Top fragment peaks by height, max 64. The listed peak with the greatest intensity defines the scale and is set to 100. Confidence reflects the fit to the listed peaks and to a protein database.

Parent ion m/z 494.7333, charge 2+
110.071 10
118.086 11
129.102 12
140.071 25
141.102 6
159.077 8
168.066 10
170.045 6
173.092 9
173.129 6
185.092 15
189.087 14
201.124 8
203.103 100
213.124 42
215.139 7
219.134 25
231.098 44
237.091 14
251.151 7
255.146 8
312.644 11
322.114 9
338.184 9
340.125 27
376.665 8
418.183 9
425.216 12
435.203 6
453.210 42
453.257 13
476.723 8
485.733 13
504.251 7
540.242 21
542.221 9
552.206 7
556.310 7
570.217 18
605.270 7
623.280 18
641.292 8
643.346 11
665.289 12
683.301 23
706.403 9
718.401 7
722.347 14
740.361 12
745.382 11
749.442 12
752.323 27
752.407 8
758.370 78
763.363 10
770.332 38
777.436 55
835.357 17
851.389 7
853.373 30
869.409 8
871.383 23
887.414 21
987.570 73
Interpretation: TEDSHLSTV (confidence 99%)
Mods: none; Formula: C40H65N11O18; Precursor error: +1.2 ppm; Explained intensity: 58%; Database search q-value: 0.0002; Organism: Homo sapiens; Observed mass: 987.452 Da; Residues whose order the peaks leave open: none
Fragment ions: 203.103 [a2], 758.370 [y7], 231.098 [b2], 453.210 [internal DSHL], 770.332 [b7], 853.373 [b8-H2O], 340.125 [internal DSH], 752.323 [b7-H2O], 219.134 [y2], 683.301 [b6], 871.383 [b8], 887.414 [y8], 570.217 [b5], 189.087 [internal ST], 485.733 [p-H2O^2], 425.216 [internal SHLS], 665.289 [b6-H2O], 740.361 [y7-H2O], 643.346 [y6], 118.086 [y1], 110.071 [imm H], 338.184 [internal SHL], 542.221 [a5], 322.114 [internal DSH-H2O], 869.409 [y8-H2O], 376.665 [b7-H2O^2], 201.124 [y2-H2O], 552.206 [b5-H2O], 556.310 [y5], 251.151 [internal HL], 435.203 [y8-H2O^2]

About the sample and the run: The sample originates from Homo sapiens. Conditions of this sample: material: primary tumor tissue (large intestine); clinical group: mucinous adenocarcinoma; extract: HLA class I peptides (W6/32 immunoprecipitation). Take into account that no protease digestion was applied to these peptides. Which instrument? Orbitrap Ascend.